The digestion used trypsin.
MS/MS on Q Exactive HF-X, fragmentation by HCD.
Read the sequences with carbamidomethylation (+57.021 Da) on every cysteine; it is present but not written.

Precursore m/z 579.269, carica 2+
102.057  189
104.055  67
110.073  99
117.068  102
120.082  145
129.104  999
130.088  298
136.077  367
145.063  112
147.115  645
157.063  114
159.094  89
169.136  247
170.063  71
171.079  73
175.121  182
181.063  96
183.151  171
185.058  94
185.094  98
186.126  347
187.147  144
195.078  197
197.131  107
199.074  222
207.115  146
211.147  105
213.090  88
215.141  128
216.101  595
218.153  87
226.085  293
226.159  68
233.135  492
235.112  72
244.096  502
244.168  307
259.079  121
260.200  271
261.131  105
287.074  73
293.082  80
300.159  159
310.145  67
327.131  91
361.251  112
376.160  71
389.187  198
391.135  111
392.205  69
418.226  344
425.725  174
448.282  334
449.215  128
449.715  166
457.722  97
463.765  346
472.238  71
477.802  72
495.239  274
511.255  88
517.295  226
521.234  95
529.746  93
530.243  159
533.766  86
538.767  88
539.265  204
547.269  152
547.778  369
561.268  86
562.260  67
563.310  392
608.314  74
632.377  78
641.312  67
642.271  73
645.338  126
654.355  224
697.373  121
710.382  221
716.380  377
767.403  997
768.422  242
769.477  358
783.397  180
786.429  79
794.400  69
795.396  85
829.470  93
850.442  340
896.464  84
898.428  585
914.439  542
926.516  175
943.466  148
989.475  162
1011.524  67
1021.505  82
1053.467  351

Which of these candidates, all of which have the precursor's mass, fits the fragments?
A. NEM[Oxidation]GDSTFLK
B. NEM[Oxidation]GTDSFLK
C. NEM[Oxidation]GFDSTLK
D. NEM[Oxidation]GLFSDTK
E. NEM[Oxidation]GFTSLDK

C - NEM[Oxidation]GFDSTLK. Compare the matched b and y ions: 8 for A, 8 for B, 11 for C, 7 for D and 8 for E.

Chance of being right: 99%
Interpreted peaks: imm(E) at 102.06 | imm(M) at 104.06 | imm(F) at 120.08 | y1-H2O at 129.10 | y1-NH3 at 130.09 | y1 at 147.12 | a2 at 216.10 | b2-H2O at 226.09 | b2 at 244.10 | y2 at 260.20 | y3 at 361.25 | b3 at 391.14 | y8-CH4SO^2 at 425.73 | y4 at 448.28 | y8-NH3^2 at 449.22 | y8^2 at 457.72 | precursor-CH4SO^2 at 547.27 | y5 at 563.31 | y6 at 710.38 | y7 at 767.40 | y8-CH4SO at 850.44 | y8 at 914.44
Likely interfering peptide: M[Oxidation]IDEHVGWR [z=2] - y1 at 175.12 | b2 at 261.13 | b3 at 376.16 | y3 at 418.23 | y4 at 517.30 | y5 at 654.36 | y6 at 783.40 | y7 at 898.43